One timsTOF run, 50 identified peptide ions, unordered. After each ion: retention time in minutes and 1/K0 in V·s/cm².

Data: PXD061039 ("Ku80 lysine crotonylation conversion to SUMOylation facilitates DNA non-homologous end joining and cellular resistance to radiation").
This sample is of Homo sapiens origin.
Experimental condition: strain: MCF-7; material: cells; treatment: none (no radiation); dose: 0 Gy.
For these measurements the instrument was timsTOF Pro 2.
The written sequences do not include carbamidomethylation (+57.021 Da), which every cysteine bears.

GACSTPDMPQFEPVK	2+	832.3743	37.2	1.064
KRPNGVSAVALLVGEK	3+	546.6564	28.5	0.824
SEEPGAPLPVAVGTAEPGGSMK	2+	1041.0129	43.7	1.198
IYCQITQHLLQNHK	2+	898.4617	23.8	1.162
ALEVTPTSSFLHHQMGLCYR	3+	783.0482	44.5	1.007
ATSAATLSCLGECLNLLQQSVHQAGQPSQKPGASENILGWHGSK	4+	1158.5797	70.5	1.290
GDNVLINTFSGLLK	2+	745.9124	79.4	1.042
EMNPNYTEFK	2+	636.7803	21.7	0.941
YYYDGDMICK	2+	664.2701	26.8	0.964
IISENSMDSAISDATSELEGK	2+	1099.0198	65.3	1.224
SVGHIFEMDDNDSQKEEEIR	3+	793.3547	27.9	0.951
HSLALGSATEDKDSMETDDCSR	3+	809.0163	14.1	0.968
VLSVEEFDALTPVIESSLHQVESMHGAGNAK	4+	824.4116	81.2	1.060
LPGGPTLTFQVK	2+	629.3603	44.9	0.960
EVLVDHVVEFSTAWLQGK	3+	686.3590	78.8	0.957
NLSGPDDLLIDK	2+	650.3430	42.4	0.963
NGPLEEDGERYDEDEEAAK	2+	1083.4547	15.9	1.170
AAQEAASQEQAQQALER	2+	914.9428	13.2	1.110
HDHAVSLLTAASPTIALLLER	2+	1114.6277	77.1	1.307
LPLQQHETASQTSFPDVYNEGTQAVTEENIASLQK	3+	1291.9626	58.7	1.159
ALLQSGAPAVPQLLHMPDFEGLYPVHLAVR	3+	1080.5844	81.2	1.105
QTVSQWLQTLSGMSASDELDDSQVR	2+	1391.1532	80.2	1.349
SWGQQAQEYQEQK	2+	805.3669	12.1	1.032
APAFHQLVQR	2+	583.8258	13.2	0.924
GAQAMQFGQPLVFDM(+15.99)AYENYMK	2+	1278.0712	73.8	1.319
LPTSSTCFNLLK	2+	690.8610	45.3	0.986
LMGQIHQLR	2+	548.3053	11.7	0.909
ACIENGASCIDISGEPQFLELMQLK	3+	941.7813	81.1	0.992
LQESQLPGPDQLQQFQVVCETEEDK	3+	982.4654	62.4	1.031
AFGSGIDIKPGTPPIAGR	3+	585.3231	39.6	0.853
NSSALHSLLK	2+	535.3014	13.5	0.895
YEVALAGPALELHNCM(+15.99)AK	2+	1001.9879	40.5	1.250
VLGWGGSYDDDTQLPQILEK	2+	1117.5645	71.3	1.245
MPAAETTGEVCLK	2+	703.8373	23.3	0.996
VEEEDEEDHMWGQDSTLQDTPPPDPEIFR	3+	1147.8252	59.5	1.067
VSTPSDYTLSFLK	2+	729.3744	56.0	1.005
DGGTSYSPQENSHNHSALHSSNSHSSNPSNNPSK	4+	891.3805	5.3	1.053
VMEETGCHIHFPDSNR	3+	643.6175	18.6	0.878
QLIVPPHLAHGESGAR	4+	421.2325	17.1	0.848
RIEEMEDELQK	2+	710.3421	15.2	0.994
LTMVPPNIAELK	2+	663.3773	54.5	0.973
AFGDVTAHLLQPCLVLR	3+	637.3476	69.3	0.930
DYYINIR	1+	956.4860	32.6	1.225
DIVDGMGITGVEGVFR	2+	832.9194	74.9	1.067
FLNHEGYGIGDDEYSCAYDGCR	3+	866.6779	36.1	0.960
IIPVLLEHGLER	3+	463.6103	46.5	0.811
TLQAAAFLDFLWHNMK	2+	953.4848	84.4	1.261
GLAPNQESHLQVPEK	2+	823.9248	17.1	1.106
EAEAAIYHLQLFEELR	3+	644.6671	66.7	0.906
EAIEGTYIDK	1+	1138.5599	17.7	1.038